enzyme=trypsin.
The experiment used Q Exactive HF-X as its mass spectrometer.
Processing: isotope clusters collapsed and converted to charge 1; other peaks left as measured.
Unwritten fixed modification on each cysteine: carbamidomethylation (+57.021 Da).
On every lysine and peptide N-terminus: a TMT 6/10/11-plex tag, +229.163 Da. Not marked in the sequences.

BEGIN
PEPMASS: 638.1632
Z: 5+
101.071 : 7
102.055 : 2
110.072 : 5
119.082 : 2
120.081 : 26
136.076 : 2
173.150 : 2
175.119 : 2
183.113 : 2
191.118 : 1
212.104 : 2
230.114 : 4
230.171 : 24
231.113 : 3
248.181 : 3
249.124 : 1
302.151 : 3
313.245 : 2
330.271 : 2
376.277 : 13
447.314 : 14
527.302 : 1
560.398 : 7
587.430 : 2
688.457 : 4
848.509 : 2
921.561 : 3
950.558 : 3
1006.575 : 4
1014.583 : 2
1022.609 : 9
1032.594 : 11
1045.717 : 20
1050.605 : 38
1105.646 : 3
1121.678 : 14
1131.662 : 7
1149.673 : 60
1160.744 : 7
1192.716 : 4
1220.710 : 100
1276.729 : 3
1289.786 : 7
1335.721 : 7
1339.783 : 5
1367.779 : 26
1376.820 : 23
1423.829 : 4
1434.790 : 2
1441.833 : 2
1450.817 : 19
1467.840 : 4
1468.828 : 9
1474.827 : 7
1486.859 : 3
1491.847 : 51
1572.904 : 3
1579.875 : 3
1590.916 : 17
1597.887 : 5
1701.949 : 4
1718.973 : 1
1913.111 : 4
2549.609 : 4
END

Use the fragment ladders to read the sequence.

The precursor is at m/z 638.1632, its charge is 5+, and its neutral mass is 3185.780 Da.

The y series is read from the C-terminus and starts from water plus a proton (19.018):
y1 376.277: +357.259 = K(+229.16)
y2 447.314: +71.037 = A
y3 560.398: +113.084 = L/I
y? 688.457: +128.059 = possibly Q, or A + G (order not shown)
y? 1045.717: +357.260 = K(+229.16)
y? 1160.744: +115.027 = D
y? 1289.786: +129.042 = E
y? 1376.820: +87.034 = S
y? 1491.847: +115.027 = tentatively D
y? 1590.916: +99.069 = V
y? 1718.973: +128.057 = Q
Taking the last y ion from MH+ leaves 1467.81 = a gap, left open

For the b series, read from the N-terminus and start from a proton (1.007):
b1 587.430: +586.423 = K(+229.16) with the terminal +229.16
b3 848.509: +261.079 = possibly C(+57.02) + T, or M(+15.99) + N (order not shown)
b5 1050.605: +202.096 = possibly A + M, or T + T (order not shown)
b6 1149.673: +99.068 = V
b7 1220.710: +71.037 = A
b8 1367.779: +147.069 = F
b9 1468.828: +101.049 = T

Reading, N- to C-terminus: K{261.079}{202.096}VAFTQV{115.027}SEDK{128.059}LAK (unresolved stretches are given as masses). Mass does not tell L from I, so L stands for either.

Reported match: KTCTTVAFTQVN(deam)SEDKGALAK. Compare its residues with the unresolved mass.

TC(cam) accounts for the 261.079 gap (calc. 261.078).
TT accounts for the 202.096 gap (calc. 202.095).
N(deam) accounts for the 115.027 gap (calc. 115.027).
GA accounts for the 128.059 gap (calc. 128.059).
Its calculated mass is 3185.778 Da, and the precursor gives 3185.780.

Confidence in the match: 0.95
Peaks accounted for:
ion	m/z
y1 +K	376.277
y2 +A	447.314
y3 +L	560.398
y5 +GA	688.457
y6 +K	1045.717
y7 +D	1160.744
y8 +E	1289.786
y9 +S	1376.820
y10 +N(deam)	1491.847
y11 +V	1590.916
y12 +Q	1718.973
b1 +K	587.430
b3 +TC	848.509
b5 +TT	1050.605
b6 +V	1149.673
b7 +A	1220.710
b8 +F	1367.779
b9 +T	1468.828
y10-17	1474.827
y11-18	1572.904
y12-17	1701.949
b5-18	1032.594
b6-18	1131.662
b9-18	1450.817
a5	1022.609
a6	1121.678
a7	1192.716
a8	1339.783
int TQ-18	212.104
int TQ	230.114
int FT-18	231.113
int FT	249.124
immonium Q	101.071
immonium E	102.055
immonium F	120.081
cleaved tag	230.171